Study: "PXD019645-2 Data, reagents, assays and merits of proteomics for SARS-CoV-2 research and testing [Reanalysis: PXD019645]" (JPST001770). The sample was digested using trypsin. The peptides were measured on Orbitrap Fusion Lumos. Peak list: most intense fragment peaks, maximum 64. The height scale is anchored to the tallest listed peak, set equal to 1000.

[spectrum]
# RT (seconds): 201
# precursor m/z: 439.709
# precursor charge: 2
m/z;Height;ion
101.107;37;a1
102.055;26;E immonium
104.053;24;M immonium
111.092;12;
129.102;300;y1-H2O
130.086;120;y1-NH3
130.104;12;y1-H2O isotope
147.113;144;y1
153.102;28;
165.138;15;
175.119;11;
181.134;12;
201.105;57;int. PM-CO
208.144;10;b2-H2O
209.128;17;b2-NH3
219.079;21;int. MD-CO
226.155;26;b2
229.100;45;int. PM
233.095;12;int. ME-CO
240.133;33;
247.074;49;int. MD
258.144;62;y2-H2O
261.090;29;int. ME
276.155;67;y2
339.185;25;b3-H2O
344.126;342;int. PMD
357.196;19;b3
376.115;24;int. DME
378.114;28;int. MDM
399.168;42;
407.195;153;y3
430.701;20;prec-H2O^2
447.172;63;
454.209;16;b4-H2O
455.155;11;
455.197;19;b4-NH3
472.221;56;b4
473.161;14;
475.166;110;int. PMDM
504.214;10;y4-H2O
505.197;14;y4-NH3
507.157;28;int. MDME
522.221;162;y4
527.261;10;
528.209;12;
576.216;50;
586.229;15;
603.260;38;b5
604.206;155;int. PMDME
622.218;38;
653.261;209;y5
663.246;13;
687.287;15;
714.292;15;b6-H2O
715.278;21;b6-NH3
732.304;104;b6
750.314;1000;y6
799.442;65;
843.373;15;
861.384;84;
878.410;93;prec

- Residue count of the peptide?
  The peptide has 7 residues.

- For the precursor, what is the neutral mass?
  A neutral mass of 877.403 Da follows from (m/z − 1.00728) × 2.

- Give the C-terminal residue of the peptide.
  Lysine [K].

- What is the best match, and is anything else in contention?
    KPMDMEK	0.99

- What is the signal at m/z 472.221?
  m/z 472.221 is b4: the first 4 residues (KPMD), charge 1+.